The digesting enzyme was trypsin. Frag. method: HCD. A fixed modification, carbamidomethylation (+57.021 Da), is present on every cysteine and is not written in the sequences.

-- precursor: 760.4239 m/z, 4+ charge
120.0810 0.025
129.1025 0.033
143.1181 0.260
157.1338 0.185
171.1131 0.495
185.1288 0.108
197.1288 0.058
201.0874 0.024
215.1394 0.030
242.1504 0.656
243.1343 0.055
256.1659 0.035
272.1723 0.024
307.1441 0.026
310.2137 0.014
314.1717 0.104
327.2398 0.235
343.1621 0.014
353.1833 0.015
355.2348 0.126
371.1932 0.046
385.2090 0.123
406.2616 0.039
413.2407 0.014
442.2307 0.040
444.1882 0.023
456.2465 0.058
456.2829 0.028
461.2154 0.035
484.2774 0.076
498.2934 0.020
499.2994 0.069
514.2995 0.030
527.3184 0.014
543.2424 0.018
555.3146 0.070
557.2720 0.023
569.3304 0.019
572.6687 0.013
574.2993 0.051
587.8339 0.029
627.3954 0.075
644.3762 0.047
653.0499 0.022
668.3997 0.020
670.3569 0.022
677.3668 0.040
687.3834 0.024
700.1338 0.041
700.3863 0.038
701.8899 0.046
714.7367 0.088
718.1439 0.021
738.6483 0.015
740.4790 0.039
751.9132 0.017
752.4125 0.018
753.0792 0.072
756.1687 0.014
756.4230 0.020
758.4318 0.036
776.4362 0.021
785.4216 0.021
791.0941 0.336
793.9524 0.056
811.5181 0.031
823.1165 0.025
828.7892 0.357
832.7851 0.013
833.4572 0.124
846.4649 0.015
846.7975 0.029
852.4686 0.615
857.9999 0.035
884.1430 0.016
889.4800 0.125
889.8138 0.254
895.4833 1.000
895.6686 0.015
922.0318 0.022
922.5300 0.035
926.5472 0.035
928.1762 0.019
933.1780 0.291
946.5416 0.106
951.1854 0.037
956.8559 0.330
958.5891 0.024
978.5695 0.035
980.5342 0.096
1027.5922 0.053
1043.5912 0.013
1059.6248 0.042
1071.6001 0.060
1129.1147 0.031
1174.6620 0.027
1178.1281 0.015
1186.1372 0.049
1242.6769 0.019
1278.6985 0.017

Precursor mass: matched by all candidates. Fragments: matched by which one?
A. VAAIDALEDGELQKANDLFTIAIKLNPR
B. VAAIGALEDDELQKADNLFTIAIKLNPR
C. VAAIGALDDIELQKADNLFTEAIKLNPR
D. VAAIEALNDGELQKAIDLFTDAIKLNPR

Pick D, VAAIEALNDGELQKAIDLFTDAIKLNPR.

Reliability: 99%
Peak annotations: y_2 (272.17) | y_4 (499.30) | y_5 (627.40) | y_6 (740.48) | y_7 (811.52) | y_7^2+ (406.26) | y_8 (926.55) | y_9 (1027.59) | y_9^2+ (514.30) | y_10 (1174.66) | y_10^2+ (587.83) | y_11^2+ (644.38) | y_12^2+ (701.89) | y_13^2+ (758.43) | y_14^2+ (793.95) | y_15^2+ (858.00) | y_16^2+ (922.03) | y_17^2+ (978.57) | y_19^2+ (1071.60) | y_19^3+ (714.74) | y_20^2+ (1129.11) | y_20^3+ (753.08) | y_21^2+ (1186.14) | y_21^3+ (791.09) | y_22^2+ (1242.68) | y_22^3+ (828.79) | y_23^3+ (852.47) | y_24^3+ (895.48) | y_25^3+ (933.18) | y_25^4+ (700.13) | y_26^3+ (956.86) | y_27^3+ (980.53) | b_2 (171.11) | b_3 (242.15) | b_4 (355.23) | b_5 (484.28) | b_6 (555.31) | b_7 (668.40) | a_2 (143.12) | a_4 (327.24) | a_5 (456.28) | a_6 (527.32) | parent-NH3^4+ (756.17) | int(AI-CO) (157.13) | int(AI) (185.13) | int(EA) (201.09) | int(IE-CO) (215.14) | int(IE) (243.13) | int(AAI) (256.17) | int(AIE) (314.17) | int(LND) (343.16) | int(ELQ-H2O) (353.18) | int(ELQ) (371.19) | int(AAIE) (385.21) | int(AIDL) (413.24) | immonium F (120.08) | y_25^4+ isotope (700.39) | parent-NH3^4+ isotope (756.42) | y_16^2+ isotope (922.53)